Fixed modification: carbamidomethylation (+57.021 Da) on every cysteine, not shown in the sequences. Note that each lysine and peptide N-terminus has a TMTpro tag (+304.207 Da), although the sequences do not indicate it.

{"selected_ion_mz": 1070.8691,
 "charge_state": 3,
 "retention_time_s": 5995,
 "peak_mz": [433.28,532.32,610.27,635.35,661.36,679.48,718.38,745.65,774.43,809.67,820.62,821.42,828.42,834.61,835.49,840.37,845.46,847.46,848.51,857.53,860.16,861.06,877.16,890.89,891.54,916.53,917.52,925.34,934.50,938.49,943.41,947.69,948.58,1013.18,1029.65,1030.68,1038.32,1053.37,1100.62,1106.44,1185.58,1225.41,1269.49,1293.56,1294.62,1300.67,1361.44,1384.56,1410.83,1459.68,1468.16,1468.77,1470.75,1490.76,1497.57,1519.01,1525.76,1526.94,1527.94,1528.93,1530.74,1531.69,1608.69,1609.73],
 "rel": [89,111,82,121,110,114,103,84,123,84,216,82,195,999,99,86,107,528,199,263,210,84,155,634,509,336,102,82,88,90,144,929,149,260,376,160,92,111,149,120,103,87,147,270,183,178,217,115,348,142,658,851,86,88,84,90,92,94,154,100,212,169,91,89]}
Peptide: VEQIAAIAQELNELDYYDSHNVN(deam)TR [moderate] or VEQIAAIAQELNELDYYDSHN(deam)VNTR [very weak]
Localization is not certain.
Protein match: Alpha-actinin-4 (ACTN4, O43707) | Location: 470-494 | Taxon: Homo sapiens | Observed mass: 3209.585 Da
Annotation under the best match: 635.35 y10++ | 661.36 b3 | 774.43 b4 | 828.42 y7 | 845.46 b5 | 857.53 b13++ | 916.53 b6 | 917.52 b6 13C | 925.34 y8-H2O | 943.41 y8 | 1029.65 b7 | 1030.68 b7 13C | 1053.37 b16++ | 1100.62 b8 | 1106.44 y9 | 1269.49 y10 | 1361.44 b21++ | 1384.56 y11 | 1410.83 b22++ | 1468.16 b23++ | 1470.75 b11 | 1497.57 y12 | 1519.01 b24++

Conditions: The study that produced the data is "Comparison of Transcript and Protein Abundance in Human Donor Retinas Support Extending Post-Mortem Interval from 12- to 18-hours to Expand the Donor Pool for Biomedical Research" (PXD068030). Sampled organism(s): Homo sapiens. Experimental condition: material: retina (macular punch inferior to fovea); mixed in multiplex: post-mortem interval 12 h and 18 h, 7 donors; fraction: high pH fraction 24% acetonitrile. For digestion, trypsin was used. Spectra were acquired by CID fragmentation; the instrument was Orbitrap Eclipse. Low-resolution MS/MS; allow 0.5 m/z on fragment masses.